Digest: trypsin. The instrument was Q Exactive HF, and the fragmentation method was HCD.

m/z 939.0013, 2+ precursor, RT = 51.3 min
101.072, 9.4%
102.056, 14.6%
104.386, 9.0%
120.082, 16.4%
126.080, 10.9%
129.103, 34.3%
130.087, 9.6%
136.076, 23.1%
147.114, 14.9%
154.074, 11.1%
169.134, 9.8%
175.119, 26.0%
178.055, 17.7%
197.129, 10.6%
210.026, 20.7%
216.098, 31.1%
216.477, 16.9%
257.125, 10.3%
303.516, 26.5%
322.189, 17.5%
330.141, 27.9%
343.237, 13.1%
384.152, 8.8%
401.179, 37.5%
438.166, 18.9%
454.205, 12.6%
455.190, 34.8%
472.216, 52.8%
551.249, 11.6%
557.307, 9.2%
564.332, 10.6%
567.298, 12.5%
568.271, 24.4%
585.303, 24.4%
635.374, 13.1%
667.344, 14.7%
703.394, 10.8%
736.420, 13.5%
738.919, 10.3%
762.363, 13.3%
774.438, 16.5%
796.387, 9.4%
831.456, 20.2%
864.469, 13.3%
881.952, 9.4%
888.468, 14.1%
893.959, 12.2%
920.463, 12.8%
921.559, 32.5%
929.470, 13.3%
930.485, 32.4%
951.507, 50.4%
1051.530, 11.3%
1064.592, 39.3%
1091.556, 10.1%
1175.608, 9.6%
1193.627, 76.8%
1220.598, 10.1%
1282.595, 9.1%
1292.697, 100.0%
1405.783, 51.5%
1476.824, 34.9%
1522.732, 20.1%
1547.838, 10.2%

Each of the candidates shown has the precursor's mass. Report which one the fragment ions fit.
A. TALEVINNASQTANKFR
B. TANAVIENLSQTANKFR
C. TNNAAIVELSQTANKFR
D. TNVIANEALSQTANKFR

C: TNNAAIVELSQTANKFR.

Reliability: confident, 99%
Peak identities: 101.072 (imm Q), 102.056 (imm E), 120.082 (imm F), 175.119 (y1), 216.098 (b2), 257.125 (internal-NAA), 322.189 (y2), 330.141 (b3), 384.152 (b4-NH3), 401.179 (b4), 454.205 (b5-H2O), 455.190 (b5-NH3), 472.216 (b5), 557.307 (a6), 564.332 (y4), 567.298 (b6-H2O), 568.271 (b6-NH3), 585.303 (b6), 635.374 (y5), 667.344 (b7-NH3), 703.394 (y12^2), 736.420 (y6), 738.919 (y13^2), 774.438 (y14^2), 796.387 (b8-NH3), 831.456 (y15^2), 864.469 (y7), 888.468 (y16^2), 930.485 (prec-NH3^2), 951.507 (y8), 1064.592 (y9), 1175.608 (y10-H2O), 1193.627 (y10), 1292.697 (y11), 1405.783 (y12), 1476.824 (y13), 1547.838 (y14)